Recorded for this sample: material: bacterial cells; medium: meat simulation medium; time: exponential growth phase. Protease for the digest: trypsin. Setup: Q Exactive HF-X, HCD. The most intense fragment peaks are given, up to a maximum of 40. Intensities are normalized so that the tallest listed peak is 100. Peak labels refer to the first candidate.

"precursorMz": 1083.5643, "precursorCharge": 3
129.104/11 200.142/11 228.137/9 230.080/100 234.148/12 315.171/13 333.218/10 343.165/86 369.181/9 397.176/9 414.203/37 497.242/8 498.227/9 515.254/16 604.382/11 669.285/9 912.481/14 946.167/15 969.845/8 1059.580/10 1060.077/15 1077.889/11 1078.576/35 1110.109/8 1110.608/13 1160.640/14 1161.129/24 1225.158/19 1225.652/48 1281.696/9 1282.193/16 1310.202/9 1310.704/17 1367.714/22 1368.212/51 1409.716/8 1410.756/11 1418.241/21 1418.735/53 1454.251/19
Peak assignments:
ion	m/z
y2 +SK	234.148
y3 +V	333.218
y20++	1059.580
y21++ +T	1110.109
y23++ +ET	1225.158
y24++ +I	1281.696
y25++ +G	1310.202
y26++ +N[Deamidated]	1367.714
y27++ +T	1418.241
b2 +DN	230.080
b3 +L	343.165
b4 +A	414.203
b5 +T	515.254
y1-H2O	129.104
y27-NH3++	1409.716
b4-NH3	397.176
b5-H2O	497.242
b5-NH3	498.227
a3	315.171
precursor-NH3+++	1077.889
int NL-CO	200.142
int NL	228.137
y20++ iso1	1060.077
y21++ iso1	1110.608
y23++ iso1	1225.652
y24++ iso1	1282.193
y25++ iso1	1310.704
y26++ iso1	1368.212
y27++ iso1	1418.735
First choice: DNLATN[Deamidated]GIETTGASHILEGFKPVYDATVVSK - weak